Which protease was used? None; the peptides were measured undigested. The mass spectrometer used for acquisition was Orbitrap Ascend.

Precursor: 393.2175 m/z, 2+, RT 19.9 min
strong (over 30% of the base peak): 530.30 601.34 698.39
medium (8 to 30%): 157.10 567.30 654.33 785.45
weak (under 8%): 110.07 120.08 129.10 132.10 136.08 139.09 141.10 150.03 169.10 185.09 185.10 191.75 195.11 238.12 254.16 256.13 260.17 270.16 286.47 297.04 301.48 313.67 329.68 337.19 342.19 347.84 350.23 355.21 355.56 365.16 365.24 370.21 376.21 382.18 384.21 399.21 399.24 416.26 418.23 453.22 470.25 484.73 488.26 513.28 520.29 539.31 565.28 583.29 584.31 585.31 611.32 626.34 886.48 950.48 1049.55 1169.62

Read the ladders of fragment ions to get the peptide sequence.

At charge 2+, a precursor m/z of 393.2175 gives a neutral mass of 784.420 Da.

y series read C-terminus first; origin at water plus a proton (19.018):
y1 132.10: +113.08 = L/I
y? 416.26: +284.16 = perhaps Q + R (order unknown)
y? 530.30: +114.04 = N
y? 601.34: +71.04 = A
y? 698.39: +97.05 = P
End of the y ladder to MH+: 87.04 = S

Reading the b ions from the N-terminus, with a proton (1.007) as the start:
b2 185.09: +184.08 = perhaps P + S (order unknown)
b3 256.13: +71.04 = A
b? 583.29: +327.16 = residues left unassigned
b? 654.33: +71.04 = A
From the final b ion to the full peptide (MH+, water subtracted): 113.09 = L/I

Joining the ladders at b 583.29 and y 416.26: 213.12 = perhaps G + R, or N + V (order unknown)

Combined: SPAN<gap 213.12>AL. These steps give only the mass of each gap. Read L as L or I.

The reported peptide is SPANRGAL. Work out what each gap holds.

213.12 = RG (calculated 213.123)
Whole peptide: calculated 784.419 Da, measured 784.420.

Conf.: confident
Fragment assignments:
y1+	132.10
y4+	416.26
y5+	530.30
y6+	601.34
y7+	698.39
b2+	185.09
b3+	256.13
b6+	583.29
b7+	654.33
y4-NH3+	399.24
y5-NH3+	513.28
y6-NH3+	584.31
b3-H2O+	238.12
b6-H2O+	565.28
a2+	157.10
a7+	626.34
precursor-H2O++	384.21
PA-CO internal	141.10
PA internal	169.10
ANR internal	342.19
ANRG internal	399.21
PANRGA internal	567.30